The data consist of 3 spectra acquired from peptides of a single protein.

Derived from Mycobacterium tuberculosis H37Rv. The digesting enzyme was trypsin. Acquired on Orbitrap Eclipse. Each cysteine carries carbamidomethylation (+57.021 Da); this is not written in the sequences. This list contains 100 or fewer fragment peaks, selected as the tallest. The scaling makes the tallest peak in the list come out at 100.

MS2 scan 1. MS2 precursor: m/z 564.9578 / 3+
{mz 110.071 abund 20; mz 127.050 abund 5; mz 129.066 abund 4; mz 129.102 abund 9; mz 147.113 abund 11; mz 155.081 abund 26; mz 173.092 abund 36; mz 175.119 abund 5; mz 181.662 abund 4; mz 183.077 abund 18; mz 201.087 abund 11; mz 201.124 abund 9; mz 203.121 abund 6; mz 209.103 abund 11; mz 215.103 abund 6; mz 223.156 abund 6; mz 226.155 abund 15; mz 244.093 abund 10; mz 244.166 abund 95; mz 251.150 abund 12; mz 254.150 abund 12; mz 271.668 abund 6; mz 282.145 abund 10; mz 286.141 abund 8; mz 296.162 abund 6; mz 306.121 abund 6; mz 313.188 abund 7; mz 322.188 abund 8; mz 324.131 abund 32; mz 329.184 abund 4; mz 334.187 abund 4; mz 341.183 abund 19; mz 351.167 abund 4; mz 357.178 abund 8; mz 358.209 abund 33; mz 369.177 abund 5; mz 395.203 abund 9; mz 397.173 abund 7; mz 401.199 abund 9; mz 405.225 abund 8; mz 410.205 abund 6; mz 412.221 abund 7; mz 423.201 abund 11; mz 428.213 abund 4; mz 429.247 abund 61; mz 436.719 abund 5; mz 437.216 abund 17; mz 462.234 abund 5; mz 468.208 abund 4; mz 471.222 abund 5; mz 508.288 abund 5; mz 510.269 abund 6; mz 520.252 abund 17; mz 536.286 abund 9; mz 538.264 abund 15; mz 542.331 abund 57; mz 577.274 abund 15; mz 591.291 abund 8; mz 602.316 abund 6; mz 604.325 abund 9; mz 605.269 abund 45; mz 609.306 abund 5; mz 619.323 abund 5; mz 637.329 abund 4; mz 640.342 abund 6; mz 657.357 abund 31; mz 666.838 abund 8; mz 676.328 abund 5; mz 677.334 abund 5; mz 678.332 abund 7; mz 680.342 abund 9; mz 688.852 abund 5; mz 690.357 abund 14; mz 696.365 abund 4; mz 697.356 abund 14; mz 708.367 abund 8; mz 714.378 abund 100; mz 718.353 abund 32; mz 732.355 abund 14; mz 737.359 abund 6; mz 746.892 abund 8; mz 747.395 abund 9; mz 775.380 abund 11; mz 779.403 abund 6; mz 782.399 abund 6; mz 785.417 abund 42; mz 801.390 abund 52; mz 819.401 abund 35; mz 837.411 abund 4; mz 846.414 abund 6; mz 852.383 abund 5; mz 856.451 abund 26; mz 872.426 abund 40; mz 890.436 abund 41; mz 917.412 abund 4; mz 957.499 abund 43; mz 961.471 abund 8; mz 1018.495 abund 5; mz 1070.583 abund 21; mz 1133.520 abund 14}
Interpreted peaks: y1 +K at 147.113 | y2 +P at 244.166 | y3 +N at 358.209 | y4 +A at 429.247 | y5 +L at 542.331 | y5^2 at 271.668 | y6 +D at 657.357 | y6^2 at 329.184 | y7 +G at 714.378 | y8 +A at 785.417 | y9 +A at 856.451 | y10 +T at 957.499 | y11 +L at 1070.583 | y12^2 +H at 604.325 | y14^2 +DA at 697.356 | y15^2 +V at 746.892 | b2 +EA at 201.087 | b8 at 837.411 | y1-H2O at 129.102 | y2-H2O at 226.155 | y3-NH3 at 341.183 | y4-NH3 at 412.221 | y7-H2O at 696.365 | b2-H2O at 183.077 | b3-H2O at 282.145 | b4-H2O at 397.173 | b5-H2O at 468.208 | b6-H2O at 605.269 | b7-H2O at 718.353 | b8-H2O at 819.401 | b8-H2O^2 at 410.205 | b9-H2O at 890.436 | b10-H2O at 961.471 | b11-H2O at 1018.495 | b12-H2O at 1133.520 | a2 at 173.092 | internal AG at 129.066 | internal AH at 209.103 | internal VD at 215.103 | internal HL-CO at 223.156 | internal AGD at 244.093 | internal HL at 251.150 | internal AVD at 286.141 | internal AHL at 322.188 | internal DAH at 324.131 | internal AVDA at 357.178 | internal VDAH at 423.201 | internal DAHL at 437.216 | immonium H at 110.071 | y15^2+i at 747.395
Matches:
  EAVDAHLTAAGDLANPK [99%]

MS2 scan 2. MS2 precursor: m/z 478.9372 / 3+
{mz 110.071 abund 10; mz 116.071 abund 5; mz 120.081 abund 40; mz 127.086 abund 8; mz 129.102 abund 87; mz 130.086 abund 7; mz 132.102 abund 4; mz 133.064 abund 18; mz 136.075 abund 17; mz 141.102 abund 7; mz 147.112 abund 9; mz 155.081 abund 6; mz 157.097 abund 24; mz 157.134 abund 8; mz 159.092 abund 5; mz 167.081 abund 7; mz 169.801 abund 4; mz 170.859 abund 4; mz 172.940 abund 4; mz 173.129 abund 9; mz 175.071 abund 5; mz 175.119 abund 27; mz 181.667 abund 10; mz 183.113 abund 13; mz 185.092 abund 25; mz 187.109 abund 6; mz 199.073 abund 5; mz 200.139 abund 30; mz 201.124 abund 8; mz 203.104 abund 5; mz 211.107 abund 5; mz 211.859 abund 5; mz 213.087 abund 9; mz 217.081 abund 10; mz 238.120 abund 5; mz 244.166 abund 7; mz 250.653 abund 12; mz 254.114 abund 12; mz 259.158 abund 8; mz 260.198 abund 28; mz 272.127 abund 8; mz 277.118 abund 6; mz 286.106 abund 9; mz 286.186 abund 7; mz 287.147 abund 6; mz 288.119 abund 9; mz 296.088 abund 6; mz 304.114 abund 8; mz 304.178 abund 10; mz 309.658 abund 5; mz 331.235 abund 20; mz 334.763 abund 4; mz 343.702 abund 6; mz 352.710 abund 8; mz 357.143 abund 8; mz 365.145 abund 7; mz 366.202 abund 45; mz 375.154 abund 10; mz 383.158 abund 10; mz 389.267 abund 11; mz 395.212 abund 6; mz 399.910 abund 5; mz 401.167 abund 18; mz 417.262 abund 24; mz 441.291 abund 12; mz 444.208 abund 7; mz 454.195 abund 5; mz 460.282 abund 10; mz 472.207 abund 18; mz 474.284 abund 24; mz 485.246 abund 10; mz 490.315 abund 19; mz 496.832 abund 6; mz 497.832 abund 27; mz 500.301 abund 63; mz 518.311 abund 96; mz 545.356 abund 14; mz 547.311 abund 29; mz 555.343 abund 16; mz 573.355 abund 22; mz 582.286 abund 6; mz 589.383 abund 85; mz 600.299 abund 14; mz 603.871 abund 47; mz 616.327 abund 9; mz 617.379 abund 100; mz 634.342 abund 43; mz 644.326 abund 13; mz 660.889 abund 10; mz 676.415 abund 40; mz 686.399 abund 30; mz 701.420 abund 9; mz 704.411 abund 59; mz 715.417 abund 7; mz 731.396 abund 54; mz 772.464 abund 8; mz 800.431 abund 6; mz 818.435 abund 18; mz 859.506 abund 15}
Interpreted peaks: y1 +L at 132.102 | y2 +K at 260.198 | y3 +A at 331.235 | y4 +E at 460.282 | y5 +S at 547.311 | y6 +S at 634.342 | y7 +P at 731.396 | y7^2 at 366.202 | y8 +S at 818.435 | b2 +RF at 304.178 | b3 +L at 417.262 | b4 +T at 518.311 | b5 +V at 617.379 | b6 +S at 704.411 | b6^2 at 352.710 | y6-H2O at 616.327 | b4-H2O at 500.301 | b4-H2O^2 at 250.653 | b6-H2O at 686.399 | b6-H2O^2 at 343.702 | a3 at 389.267 | a4 at 490.315 | a5 at 589.383 | a6 at 676.415 | internal SP-CO at 157.097 | internal SP-H2O at 167.081 | internal TV-CO at 173.129 | internal SS at 175.071 | internal TV-H2O at 183.113 | internal SP at 185.092 | internal VS at 187.109 | internal SE-H2O at 199.073 | internal AK at 200.139 | internal TV at 201.124 | internal SE at 217.081 | internal SPS-H2O at 254.114 | internal SPS at 272.127 | internal SSE-H2O at 286.106 | internal SEA at 288.119 | internal SSE at 304.114 | internal SSEA at 375.154 | internal PSSE at 401.167 | internal PSSEA at 472.207 | internal PSSEAK at 600.299 | immonium F at 120.081
Matches:
  RFLTVSPSSEAKL [99%]

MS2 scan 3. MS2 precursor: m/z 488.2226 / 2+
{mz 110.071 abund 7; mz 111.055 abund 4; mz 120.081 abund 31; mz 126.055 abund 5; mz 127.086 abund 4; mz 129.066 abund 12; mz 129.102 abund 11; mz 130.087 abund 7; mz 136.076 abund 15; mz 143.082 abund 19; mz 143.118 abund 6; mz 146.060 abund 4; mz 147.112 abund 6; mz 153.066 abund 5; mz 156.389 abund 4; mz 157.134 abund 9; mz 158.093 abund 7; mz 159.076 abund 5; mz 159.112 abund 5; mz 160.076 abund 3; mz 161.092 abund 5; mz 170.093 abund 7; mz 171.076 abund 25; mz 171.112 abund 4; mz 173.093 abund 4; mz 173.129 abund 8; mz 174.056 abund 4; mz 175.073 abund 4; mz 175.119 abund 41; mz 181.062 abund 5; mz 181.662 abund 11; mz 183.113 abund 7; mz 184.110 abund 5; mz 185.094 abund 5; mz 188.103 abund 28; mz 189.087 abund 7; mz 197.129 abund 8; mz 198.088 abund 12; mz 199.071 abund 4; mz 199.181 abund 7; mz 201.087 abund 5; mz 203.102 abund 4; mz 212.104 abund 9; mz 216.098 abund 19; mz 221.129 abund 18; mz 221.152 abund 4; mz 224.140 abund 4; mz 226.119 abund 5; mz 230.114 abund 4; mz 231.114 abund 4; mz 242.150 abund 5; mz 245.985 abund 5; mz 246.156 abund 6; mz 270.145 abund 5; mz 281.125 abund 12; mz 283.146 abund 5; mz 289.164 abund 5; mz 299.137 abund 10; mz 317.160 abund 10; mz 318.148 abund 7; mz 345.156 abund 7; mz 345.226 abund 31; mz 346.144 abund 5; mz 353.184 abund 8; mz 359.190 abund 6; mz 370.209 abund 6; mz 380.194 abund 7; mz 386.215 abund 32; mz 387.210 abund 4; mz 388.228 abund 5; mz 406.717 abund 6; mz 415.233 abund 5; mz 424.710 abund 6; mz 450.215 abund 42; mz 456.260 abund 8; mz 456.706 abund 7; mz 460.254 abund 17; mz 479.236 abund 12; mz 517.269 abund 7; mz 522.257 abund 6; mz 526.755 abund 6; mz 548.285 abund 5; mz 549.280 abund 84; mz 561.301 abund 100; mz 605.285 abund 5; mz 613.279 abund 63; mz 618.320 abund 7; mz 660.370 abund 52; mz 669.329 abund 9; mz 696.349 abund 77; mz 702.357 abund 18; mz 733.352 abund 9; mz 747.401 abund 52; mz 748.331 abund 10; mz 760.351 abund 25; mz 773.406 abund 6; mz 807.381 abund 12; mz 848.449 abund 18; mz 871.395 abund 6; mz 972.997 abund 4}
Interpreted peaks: y1 +R at 175.119 | y2 +A at 246.156 | y4 +GM(+15.99) at 450.215 | y5 +Y at 613.279 | y6 +F at 760.351 | b2 +NT at 216.098 | y1-NH3 at 158.093 | y4-CH4SO at 386.215 | y5-CH4SO at 549.280 | y6-CH4SO at 696.349 | b2-H2O at 198.088 | b2-NH3 at 199.071 | b3-H2O at 345.156 | b3-NH3 at 346.144 | a2 at 188.103 | immonium F at 120.081 | immonium Y at 136.076
Matches:
  NTFYGM(+15.99)AR [99%]
Likely co-fragmented peptide: GATSVTDAVR, 2+, precursor 488.76. Ions: b2 at 129.066 | b3 at 230.114 | y3 at 345.226 | y4 at 460.254 | y5 at 561.301 | y6 at 660.370 | y7 at 747.401 | y8 at 848.449

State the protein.
Probable acyl-CoA dehydrogenase FadE10 (fadE10, P9WQF7).

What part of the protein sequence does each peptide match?
EAVDAHLTAAGDLANPK (435-451), NTFYGMAR (509-516), RFLTVSPSSEAKL (638-650).

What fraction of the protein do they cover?
6% of the protein: 38 of 650 residues.